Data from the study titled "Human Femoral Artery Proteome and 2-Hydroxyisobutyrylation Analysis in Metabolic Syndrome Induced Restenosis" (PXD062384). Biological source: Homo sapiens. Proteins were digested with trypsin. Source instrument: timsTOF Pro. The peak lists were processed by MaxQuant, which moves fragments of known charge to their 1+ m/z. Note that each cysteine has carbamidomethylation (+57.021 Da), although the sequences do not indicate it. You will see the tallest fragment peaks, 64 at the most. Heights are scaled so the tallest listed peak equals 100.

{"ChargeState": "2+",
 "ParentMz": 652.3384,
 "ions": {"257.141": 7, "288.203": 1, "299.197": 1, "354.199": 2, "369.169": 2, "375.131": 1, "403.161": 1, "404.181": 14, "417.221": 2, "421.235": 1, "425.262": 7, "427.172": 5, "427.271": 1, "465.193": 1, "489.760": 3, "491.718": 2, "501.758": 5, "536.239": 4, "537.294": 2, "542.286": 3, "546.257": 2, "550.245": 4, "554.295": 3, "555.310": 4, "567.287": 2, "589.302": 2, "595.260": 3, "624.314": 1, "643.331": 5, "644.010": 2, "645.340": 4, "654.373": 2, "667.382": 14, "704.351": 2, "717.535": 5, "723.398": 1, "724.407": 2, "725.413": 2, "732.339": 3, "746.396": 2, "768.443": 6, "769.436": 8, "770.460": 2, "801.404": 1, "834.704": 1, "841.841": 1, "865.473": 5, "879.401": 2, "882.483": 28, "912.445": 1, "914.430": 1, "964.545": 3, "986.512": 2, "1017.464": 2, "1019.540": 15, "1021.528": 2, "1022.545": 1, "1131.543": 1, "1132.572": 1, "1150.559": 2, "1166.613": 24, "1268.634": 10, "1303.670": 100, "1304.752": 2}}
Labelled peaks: 288.203 (y2 +LR), 425.262 (y3 +H), 554.295 (y4 +E), 667.382 (y5 +L), 768.443 (y6 +T), 882.483 (y7 +N), 1019.540 (y8 +H), 1166.613 (y9 +F), 536.239 (b4), 879.401 (b7 +TLE), 501.758 (y8-NH3^2), 404.181 (b3-H2O), 257.141 (a2), 643.331 (parent-H2O^2), 1303.670 (parent)
Sequence: HFHNTLEHLR
Assignment confidence: almost certain
Calculated mass: 1302.6582 Da
Precursor error: +3.1 ppm
Bonds covered: 8 of 9
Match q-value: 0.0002
Protein match: Vacuolar protein sorting-associated protein 35 (VPS35, Q96QK1)
Observed mass: 1302.662 Da
Order not fixed by the main ion series: L9-R10